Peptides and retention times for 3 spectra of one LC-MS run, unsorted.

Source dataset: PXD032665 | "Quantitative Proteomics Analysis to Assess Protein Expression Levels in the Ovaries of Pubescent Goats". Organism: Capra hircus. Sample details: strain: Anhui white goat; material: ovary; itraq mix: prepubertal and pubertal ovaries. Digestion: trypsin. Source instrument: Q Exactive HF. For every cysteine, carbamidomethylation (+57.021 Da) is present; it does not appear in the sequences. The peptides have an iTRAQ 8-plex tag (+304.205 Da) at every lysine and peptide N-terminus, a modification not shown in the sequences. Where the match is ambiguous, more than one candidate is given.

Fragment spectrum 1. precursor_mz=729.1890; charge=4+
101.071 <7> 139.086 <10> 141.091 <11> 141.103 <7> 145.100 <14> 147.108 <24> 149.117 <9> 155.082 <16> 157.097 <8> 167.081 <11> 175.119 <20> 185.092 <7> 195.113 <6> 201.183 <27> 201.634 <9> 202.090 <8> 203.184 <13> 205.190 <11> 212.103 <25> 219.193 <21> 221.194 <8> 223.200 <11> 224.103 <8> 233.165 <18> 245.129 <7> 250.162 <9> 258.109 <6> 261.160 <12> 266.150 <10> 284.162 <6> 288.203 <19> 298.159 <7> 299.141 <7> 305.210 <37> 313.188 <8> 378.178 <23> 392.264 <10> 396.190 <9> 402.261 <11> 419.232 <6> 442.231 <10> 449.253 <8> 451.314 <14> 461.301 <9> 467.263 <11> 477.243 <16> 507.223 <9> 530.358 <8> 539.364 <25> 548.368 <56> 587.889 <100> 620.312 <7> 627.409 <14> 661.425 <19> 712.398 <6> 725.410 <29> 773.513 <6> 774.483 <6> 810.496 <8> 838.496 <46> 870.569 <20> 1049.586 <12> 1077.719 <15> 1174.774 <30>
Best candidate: PPPELPGGPSVFIFPPKPK
Probability: 0.99
Peak assignments: int(PGG) = 212.10, cleaved tag = 305.21, y5+++ = 392.26, b1 = 402.26, y1 = 451.31, y2-H2O = 530.36, y4++ = 539.36, y2 = 548.37, y5++ = 587.89, int(PPK) = 627.41, y6++ = 661.43, b4 = 725.41, int(FPPK) = 774.48, a5 = 810.50, b5 = 838.50, b8 = 1049.59, y4 = 1077.72, y5 = 1174.77
RT (min): 52.4

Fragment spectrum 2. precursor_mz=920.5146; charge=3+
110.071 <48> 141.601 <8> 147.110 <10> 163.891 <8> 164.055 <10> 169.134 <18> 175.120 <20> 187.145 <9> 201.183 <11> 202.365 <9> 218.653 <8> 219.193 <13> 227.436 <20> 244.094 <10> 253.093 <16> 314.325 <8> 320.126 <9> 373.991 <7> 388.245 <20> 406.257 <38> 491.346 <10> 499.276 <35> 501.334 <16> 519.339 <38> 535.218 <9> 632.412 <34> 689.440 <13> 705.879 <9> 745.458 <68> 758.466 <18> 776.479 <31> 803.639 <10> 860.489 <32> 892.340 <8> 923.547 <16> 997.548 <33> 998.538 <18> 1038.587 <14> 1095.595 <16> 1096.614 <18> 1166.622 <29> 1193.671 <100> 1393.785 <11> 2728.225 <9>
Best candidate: TIIGSFN(+0.98)GALSTVPVHDLGSTVIR
Probability: 0.99
Peak assignments: imm H = 110.07, y1 = 175.12, int(N(+0.98)GA) = 244.09, int(HD) = 253.09, int(FN(+0.98)G) = 320.13, b1 = 406.26, a2 = 491.35, y9++ = 499.28, b2-H2O = 501.33, b2 = 519.34, b4 = 689.44, y7 = 745.46, b5-H2O = 758.47, b5 = 776.48, y8 = 860.49, b6 = 923.55, y9 = 997.55, b7 = 1038.59, b8 = 1095.60, y10 = 1096.61, b9 = 1166.62, y11 = 1193.67, y13 = 1393.79
RT (min): 54.3

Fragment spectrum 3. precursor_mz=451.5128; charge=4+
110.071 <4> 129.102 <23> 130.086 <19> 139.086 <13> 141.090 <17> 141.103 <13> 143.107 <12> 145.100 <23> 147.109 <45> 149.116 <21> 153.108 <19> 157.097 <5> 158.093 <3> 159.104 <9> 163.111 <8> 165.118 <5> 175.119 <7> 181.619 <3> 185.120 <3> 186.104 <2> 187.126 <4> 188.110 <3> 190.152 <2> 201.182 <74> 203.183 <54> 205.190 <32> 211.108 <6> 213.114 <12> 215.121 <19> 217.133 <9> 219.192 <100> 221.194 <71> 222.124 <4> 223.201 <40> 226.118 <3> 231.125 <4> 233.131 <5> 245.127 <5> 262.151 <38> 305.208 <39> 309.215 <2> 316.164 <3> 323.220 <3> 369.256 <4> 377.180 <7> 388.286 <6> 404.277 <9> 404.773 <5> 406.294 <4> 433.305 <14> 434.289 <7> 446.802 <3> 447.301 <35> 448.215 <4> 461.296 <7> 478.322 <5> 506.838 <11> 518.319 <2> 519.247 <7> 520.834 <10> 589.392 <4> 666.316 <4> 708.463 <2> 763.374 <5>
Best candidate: VGKFPFAAN(+0.98)SR
Probability: 0.99
Peak assignments: y1-NH3 = 158.09, y1 = 175.12, y2-NH3 = 245.13, y2 = 262.15, cleaved tag = 305.21, y3 = 377.18, b1 = 404.28, a2 = 433.31, b3++ = 447.30, y4 = 448.22, b2 = 461.30, y5 = 519.25, b4++ = 520.83, y6 = 666.32, y7 = 763.37
RT (min): 39.0